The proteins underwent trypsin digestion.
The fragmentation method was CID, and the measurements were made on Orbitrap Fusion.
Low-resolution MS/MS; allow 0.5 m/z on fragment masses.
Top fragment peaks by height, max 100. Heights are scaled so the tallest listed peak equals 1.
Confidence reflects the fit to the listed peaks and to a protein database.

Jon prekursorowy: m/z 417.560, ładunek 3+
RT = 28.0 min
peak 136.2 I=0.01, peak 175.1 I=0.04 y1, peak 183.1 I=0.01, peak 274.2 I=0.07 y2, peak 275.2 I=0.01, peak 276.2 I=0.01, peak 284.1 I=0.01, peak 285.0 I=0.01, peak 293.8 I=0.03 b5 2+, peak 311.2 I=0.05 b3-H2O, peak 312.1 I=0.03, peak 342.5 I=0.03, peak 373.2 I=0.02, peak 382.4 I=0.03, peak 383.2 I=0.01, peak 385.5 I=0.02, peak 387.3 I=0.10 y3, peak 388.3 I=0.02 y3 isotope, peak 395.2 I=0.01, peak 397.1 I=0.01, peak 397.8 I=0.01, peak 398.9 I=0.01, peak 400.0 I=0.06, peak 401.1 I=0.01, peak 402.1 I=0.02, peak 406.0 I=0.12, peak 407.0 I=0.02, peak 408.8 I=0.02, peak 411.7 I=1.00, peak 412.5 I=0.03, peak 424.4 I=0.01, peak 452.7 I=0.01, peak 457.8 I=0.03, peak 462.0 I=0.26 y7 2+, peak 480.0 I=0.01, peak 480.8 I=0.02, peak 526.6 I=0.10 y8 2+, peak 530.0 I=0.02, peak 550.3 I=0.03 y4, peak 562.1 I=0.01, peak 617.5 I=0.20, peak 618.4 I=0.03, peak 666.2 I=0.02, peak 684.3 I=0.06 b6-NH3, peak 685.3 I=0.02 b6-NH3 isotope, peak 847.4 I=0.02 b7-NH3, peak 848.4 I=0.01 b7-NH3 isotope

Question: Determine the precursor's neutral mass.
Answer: Using (m/z − 1.00728) × 3, the mass is 1249.658 Da.

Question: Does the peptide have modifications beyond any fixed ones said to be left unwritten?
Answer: Modifications to report: none.

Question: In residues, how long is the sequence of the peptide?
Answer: 10 amino acid residues.

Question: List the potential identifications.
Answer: QAETRDYIVR (prob. 0.99)

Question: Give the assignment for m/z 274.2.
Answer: The ion at m/z 274.2 is y2, corresponding to the last 2 residues (VR), charge 1+.

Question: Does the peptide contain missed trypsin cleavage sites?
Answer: 1 altogether: after R5.

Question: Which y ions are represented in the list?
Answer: y1, y2, y3, y4, y7 and y8.